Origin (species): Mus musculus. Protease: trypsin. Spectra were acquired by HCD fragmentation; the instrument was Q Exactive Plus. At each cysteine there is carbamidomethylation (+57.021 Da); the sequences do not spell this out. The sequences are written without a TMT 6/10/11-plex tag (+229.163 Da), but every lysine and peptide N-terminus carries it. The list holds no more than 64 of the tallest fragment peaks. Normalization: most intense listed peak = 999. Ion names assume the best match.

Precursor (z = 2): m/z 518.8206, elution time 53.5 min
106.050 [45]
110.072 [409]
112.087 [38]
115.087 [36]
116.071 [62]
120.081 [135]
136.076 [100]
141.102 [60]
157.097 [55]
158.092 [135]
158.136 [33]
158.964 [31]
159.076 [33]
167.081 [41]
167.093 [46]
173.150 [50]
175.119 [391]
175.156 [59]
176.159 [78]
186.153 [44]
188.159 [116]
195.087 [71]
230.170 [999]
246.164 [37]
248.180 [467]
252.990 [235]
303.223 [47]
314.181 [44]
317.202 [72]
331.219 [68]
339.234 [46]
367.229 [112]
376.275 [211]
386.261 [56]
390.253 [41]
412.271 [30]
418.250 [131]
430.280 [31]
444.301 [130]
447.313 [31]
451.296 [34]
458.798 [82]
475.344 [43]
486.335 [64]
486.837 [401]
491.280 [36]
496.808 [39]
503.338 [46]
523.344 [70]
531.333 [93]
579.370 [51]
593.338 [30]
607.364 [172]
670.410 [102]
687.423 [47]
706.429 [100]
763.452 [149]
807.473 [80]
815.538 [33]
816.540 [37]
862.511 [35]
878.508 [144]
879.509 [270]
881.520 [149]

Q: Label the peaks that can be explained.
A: 175.119 (y1), 430.280 (y4), 593.338 (y5), 331.219 (b1), 444.301 (b2), 607.364 (b3), 706.429 (b4), 763.452 (b5), 862.511 (b6), 158.092 (y1-17), 314.181 (y3-17), 303.223 (a1), 579.370 (a3), 112.087 (Imm-R-17), 136.076 (Imm-Y), 230.170 (tag ion)

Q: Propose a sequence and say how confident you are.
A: TLYVGVR
Estimated confidence: 98%